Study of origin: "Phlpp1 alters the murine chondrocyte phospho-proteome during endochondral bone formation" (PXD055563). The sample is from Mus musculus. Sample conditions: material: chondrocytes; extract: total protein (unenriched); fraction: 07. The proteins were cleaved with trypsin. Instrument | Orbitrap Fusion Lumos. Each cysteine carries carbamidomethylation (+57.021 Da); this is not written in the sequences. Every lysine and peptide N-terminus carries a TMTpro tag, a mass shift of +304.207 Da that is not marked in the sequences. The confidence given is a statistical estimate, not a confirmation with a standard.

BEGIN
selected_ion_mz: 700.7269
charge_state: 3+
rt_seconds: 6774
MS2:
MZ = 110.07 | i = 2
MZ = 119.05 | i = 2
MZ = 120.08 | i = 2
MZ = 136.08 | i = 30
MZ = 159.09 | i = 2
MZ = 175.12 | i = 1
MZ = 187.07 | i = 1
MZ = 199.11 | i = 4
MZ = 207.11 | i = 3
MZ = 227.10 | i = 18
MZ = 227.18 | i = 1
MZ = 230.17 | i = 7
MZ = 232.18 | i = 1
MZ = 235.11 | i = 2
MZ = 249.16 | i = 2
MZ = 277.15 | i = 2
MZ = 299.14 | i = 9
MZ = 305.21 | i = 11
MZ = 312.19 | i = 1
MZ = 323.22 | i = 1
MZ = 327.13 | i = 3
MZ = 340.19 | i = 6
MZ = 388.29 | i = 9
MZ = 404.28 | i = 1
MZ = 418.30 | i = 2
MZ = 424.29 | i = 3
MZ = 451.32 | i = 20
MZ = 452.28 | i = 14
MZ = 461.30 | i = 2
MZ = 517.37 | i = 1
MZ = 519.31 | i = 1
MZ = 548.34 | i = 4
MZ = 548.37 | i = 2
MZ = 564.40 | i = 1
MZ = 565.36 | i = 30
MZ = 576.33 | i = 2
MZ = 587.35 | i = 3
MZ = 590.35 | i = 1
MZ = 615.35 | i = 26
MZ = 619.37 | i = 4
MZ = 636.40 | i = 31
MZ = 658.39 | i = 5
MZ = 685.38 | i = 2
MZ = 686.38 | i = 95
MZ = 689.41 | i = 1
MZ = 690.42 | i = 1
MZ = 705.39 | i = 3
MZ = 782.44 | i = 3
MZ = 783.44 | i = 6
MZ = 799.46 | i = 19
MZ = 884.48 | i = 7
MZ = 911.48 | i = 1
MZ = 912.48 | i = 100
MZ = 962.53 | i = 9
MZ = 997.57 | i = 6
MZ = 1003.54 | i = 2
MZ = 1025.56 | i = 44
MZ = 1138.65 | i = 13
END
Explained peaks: y1 (451.32), y2 (565.36), y3 (636.40), y4 (799.46), y5 (962.53), b1 (452.28), b2 (615.35), b3 (686.38), b4 (783.44), b5 (912.48), b6 (1025.56), b7 (1138.65), y2-NH3 (548.34), y3-NH3 (619.37), y4-NH3 (782.44), a1 (424.29), a2 (587.35), a3 (658.39), a5 (884.48), a6 (997.57), internal PE-CO (199.11), internal YA-CO (207.11), internal PE (227.10), internal LL (227.18), internal YA (235.11), internal LY-CO (249.16), internal LY (277.15), internal YY-CO (299.14), internal YY (327.13), internal PEL (340.19), imm F (120.08), imm Y (136.08), cleaved tag (305.21)
Peptide call: FYAPELLYYANK - 0.99
PTMs: only the fixed ones; Elemental formula: C90[13C]14H152N16[15N]4O25; Monoisotopic mass: 2099.1589 Da; Error: +0.0 ppm; Backbone bonds with an ion: 11 of 11; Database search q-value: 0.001; Protein match: Albumin (ALB, P02769); Neutral mass: 2099.159 Da; Specificity: one end was not made by the enzyme; Residues whose order the peaks leave open: none